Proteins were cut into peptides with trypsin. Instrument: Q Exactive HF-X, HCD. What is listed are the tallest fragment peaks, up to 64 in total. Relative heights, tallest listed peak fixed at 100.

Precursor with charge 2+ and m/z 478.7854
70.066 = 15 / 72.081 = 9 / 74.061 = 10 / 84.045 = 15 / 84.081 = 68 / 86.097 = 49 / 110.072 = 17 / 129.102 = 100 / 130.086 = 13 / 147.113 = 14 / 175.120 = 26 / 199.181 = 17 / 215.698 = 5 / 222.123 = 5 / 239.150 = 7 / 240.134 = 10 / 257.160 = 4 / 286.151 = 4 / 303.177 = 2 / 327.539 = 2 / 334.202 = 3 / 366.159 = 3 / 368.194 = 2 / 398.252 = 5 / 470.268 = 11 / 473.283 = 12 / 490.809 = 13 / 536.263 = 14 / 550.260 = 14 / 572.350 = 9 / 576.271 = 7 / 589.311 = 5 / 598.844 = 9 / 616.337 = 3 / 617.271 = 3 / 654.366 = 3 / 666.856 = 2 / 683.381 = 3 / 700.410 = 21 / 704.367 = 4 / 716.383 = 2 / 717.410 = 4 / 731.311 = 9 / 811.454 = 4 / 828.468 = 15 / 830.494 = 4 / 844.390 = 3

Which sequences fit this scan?
KQQVGLQR
Posterior probability: 99%

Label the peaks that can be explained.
{"immonium K-NH3": 84.081, "immonium L/I": 86.097, "y1": 175.120, "y6": 700.410, "y7": 828.468, "immonium Q-NH3": 84.045, "y4": 473.283, "p-NH3++": 470.268, "b2-NH3": 240.134, "immonium V": 72.081, "y5": 572.350, "b2-H2O": 239.150, "y3-H2O": 398.252, "b2": 257.160, "y2-NH3": 286.151, "y6-NH3": 683.381, "y2": 303.177, "b3-NH3": 368.194}

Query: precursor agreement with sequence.
The error is -0.1 ppm, given a calculated m/z of 478.7854.

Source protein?
Methyl-CpG-binding domain protein 1 (Mbd1, Q9Z2E2), residues 97 to 104.